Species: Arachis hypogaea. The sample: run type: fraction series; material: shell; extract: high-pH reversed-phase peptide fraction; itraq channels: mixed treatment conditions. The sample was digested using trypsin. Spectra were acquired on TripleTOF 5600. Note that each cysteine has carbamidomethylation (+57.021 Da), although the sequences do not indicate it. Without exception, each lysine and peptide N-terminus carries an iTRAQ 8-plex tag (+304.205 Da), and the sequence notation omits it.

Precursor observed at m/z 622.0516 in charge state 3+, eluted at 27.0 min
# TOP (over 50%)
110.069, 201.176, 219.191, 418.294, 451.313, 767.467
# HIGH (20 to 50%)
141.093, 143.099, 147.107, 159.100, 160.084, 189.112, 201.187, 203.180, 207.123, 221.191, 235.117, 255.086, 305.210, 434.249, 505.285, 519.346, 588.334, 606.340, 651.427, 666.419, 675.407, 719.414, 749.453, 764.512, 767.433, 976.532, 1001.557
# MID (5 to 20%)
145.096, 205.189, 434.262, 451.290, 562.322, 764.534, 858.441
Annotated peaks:
y1 451.31
y3 651.43
y4 764.51
b1 418.29
b2 519.35
b3 666.42
b4 767.47
b6 1001.56
b4-H2O 749.45
imm. H 110.07
whole tag 305.21
Putative peptide: LTFTPHVLTVK
Estimated probability: 99%
Not ruled out: nothing close
Modified residues: only the fixed ones; Chemical formula: C74[13C]14H146N20[15N]2O21; Bond coverage: 8 of 10; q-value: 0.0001; Neutral mass: 1863.133 Da